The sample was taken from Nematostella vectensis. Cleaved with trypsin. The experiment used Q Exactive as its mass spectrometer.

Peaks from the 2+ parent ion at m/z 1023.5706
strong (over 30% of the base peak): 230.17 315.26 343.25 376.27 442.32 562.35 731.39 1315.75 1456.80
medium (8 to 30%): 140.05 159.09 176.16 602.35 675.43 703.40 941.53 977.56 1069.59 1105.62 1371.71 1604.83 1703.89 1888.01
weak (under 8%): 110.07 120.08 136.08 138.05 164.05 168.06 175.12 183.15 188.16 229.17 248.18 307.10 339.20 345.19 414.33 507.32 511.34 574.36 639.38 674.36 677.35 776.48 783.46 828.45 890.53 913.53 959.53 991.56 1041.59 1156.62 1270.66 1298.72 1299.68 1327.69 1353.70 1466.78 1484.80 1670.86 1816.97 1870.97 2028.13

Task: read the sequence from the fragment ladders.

For precursor m/z 1023.5706 and charge 2+: neutral mass 2045.127 Da.

y series from the C-terminal end, starting value H2O + H+ (19.018):
y1 376.27: +357.25 = K(+229.16)
y2 562.35: +186.08 = W
y3 675.43: +113.08 = L/I
y4 776.48: +101.05 = T
y5 890.53: +114.05 = N
y6 977.56: +87.03 = S
y7 1105.62: +128.06 = Q
y9 1315.75: +210.13 = possibly L/I + P (order not shown)
y11 1604.83: +289.08 = possibly C(+57.02) + E (order not shown)
y12 1703.89: +99.06 = V
How far from the last y ion to MH+? 342.24 = L/I with the terminal +229.16

Series: b; read from: N-terminus; start: a proton (1.007):
b1 343.25: +342.24 = L/I with the terminal +229.16
b2 442.32: +99.07 = V
b3 602.35: +160.03 = C(+57.02)
b4 731.39: +129.04 = E
b5 828.45: +97.06 = P
b6 941.53: +113.08 = L/I
b7 1069.59: +128.06 = Q
b8 1156.62: +87.03 = S
b9 1270.66: +114.04 = N
b10 1371.71: +101.05 = T
b11 1484.80: +113.09 = L/I
b12 1670.86: +186.06 = W
Last b ion to MH+ minus water: 357.26 = K(+229.16)

Spectrum assigned to [TMT6plex]-IVC[Carbamidomethyl]EPIQSNTIWK[TMT6plex] (calc. 2045.139 Da). Caveat: nothing in these steps tells L from I.

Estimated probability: 0.90
Annotated peaks:
* 159.09 = immonium W
* 230.17 = intact tag
* 315.26 = a1
* 339.20 = internal PIQ
* 343.25 = b1
* 376.27 = y1
* 414.33 = a2
* 442.32 = b2
* 562.35 = y2
* 574.36 = a3
* 602.35 = b3
* 675.43 = y3
* 703.40 = a4
* 731.39 = b4
* 776.48 = y4
* 828.45 = b5
* 890.53 = y5
* 913.53 = a6
* 941.53 = b6
* 977.56 = y6
* 1041.59 = a7
* 1069.59 = b7
* 1105.62 = y7
* 1156.62 = b8
* 1270.66 = b9
* 1298.72 = y9-NH3
* 1315.75 = y9
* 1353.70 = b10-H2O
* 1371.71 = b10
* 1456.80 = a11
* 1466.78 = b11-H2O
* 1484.80 = b11
* 1604.83 = y11
* 1670.86 = b12
* 1703.89 = y12